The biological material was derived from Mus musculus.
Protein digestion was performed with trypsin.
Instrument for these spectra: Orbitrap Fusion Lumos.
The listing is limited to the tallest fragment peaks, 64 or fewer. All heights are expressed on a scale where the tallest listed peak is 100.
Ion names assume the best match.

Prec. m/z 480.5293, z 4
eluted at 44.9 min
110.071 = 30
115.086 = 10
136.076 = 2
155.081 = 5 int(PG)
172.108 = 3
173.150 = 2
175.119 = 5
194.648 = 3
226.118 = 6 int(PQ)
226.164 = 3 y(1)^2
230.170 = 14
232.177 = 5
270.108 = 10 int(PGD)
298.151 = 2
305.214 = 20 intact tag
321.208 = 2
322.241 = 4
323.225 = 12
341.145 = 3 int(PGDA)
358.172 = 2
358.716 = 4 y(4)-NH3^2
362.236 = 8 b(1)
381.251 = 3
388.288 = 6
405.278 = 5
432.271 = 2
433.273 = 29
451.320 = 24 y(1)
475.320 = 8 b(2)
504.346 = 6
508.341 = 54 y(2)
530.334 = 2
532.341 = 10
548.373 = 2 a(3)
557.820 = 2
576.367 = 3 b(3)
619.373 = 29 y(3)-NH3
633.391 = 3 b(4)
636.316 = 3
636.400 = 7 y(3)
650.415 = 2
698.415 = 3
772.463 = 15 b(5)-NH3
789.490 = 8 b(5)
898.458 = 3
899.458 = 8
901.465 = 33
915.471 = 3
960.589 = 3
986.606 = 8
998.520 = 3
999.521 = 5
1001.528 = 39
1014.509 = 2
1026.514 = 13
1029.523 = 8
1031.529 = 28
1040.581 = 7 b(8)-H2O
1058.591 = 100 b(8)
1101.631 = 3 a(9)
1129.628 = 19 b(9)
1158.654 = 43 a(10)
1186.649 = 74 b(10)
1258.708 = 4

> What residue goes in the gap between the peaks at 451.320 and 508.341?
For a gap of 57.021, the match is glycine (G), with residue mass 57.021.

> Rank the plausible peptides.
[TMTpro]-GLTGRPGDAGPQGK[TMTpro]
Match confidence: 99%